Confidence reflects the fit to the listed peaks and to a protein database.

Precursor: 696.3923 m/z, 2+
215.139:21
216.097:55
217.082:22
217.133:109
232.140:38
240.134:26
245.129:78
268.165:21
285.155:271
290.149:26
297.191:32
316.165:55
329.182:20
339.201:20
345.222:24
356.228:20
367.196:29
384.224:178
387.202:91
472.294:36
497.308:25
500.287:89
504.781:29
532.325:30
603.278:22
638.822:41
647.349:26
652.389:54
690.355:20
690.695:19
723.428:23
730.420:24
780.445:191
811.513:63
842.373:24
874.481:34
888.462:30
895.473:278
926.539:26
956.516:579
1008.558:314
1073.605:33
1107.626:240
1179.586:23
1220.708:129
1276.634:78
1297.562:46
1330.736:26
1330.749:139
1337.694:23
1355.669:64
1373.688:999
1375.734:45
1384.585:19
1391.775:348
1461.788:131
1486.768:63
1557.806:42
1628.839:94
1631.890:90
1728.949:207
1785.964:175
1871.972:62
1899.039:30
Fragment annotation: 232.14 y2; 285.16 b2; 345.22 y3; 356.23 a3; 367.20 b3-NH3; 384.22 b3; 497.31 b4; 504.78 y10^2; 652.39 y6; 723.43 y7; 780.45 y8; 895.47 y9; 1008.56 y10; 1107.63 y11; 1220.71 y12; 1391.78 precursor
Sequence: (carb)-QIVIDGAGHLLGR [fairly high]
PTMs: carbamylation on the N-terminus
Chemical formula: C60H102N20O18
Calculated monoisotopic mass: 1390.7681 Da
Share of listed intensity explained: 35%
Backbone bonds with an ion: 9 of 12
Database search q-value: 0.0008
Protein match: Large ribosomal subunit protein uL13 (NEMVEDRAFT_v1g188032, A7SBZ8)
Species: Nematostella vectensis
Observed mass: 1390.770 Da
Stretches of unproven order: G8-L10, G12-R13

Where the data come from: Species of origin: Nematostella vectensis. The protease used was trypsin. Instrument of acquisition: Q Exactive. The peak lists were processed by MaxQuant, which moves fragments of known charge to their 1+ m/z.